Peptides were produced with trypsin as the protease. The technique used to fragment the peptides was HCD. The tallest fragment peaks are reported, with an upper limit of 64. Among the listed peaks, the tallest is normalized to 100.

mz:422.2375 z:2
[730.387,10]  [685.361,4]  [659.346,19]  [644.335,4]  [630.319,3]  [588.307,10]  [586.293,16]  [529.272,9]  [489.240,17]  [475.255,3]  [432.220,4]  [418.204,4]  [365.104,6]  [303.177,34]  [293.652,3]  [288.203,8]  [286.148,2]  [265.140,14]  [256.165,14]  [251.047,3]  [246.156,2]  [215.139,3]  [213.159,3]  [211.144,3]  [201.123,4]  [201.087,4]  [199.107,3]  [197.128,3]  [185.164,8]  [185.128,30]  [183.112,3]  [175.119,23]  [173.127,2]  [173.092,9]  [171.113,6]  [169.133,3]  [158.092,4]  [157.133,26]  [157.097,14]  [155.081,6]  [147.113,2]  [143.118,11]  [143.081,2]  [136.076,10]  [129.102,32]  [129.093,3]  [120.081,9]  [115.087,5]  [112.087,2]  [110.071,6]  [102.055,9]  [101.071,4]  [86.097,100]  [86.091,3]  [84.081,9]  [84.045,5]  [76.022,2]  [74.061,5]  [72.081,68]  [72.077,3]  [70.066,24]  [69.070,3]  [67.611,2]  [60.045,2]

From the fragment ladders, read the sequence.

Precursor m/z 422.2375 at 2+ works out to 842.460 Da neutral mass.

Starting from water plus a proton (19.018), the y series reads from the C-terminus:
y1 175.119: +156.101 = R
y2 246.156: +71.037 = A
y3 303.177: +57.021 = G
y4 418.204: +115.027 = D
y5 489.240: +71.036 = A
y6 588.307: +99.067 = V
y7 659.346: +71.039 = A
y8 730.387: +71.041 = A
Difference between MH+ and the last y ion: 113.08 = L/I

b ladder, read from the N-terminal end, beginning with a proton (1.007):
b2 185.128: +184.121 = a mass that would fit A + L/I
b3 256.165: +71.037 = A

For the matched peptide, IAAVADGAR, the calculated mass is 842.461 Da. Note that the steps do not separate L from I.

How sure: very high
Ion assignments: 72.081: V immonium, 86.097: L/I immonium, 112.087: R-NH3 immonium, 115.087: internal AA-CO, 143.081: internal AA, 143.118: internal AV-CO, 157.133: a2, 158.092: y1-NH3, 171.113: internal AV, 175.119: y1, 185.128: b2, 246.156: y2, 256.165: b3, 286.148: y3-NH3, 303.177: y3, 418.204: y4, 489.240: y5, 588.307: y6, 659.346: y7, 730.387: y8